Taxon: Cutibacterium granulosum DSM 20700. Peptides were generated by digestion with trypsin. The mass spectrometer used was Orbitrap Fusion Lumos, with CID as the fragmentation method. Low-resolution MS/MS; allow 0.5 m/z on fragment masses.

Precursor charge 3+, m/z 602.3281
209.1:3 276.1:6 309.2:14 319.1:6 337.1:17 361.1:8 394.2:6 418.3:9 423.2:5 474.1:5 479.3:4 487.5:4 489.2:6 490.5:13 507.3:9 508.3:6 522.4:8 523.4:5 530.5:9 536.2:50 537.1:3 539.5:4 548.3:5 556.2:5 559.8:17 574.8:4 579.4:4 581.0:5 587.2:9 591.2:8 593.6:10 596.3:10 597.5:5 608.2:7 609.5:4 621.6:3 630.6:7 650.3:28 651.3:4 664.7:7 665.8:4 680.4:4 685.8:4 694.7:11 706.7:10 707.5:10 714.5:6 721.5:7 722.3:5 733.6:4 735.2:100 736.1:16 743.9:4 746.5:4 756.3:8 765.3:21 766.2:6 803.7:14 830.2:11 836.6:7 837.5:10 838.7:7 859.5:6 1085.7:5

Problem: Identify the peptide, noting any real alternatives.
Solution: GAAHGLGRPELSLQVGDK
Chance of being right: 99%
Next best: none

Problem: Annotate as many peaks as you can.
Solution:
* 309.2 = a4
* 337.1 = b4
* 361.1 = b8++
* 394.2 = b5
* 418.3 = y4
* 489.2 = b6-H2O
* 490.5 = y14+++ or b15-H2O+++
* 507.3 = b6
* 530.5 = b11++
* 536.2 = y15+++
* 559.8 = y16+++
* 596.3 = parent-H2O+++
* 630.6 = b13++
* 650.3 = y12++
* 694.7 = b14++
* 706.7 = y13++
* 735.2 = y14++
* 743.9 = b15++
* 746.5 = y7
* 803.7 = y15++
* 830.2 = b17++ or y16-H2O++
* 859.5 = y8
* 1085.7 = y10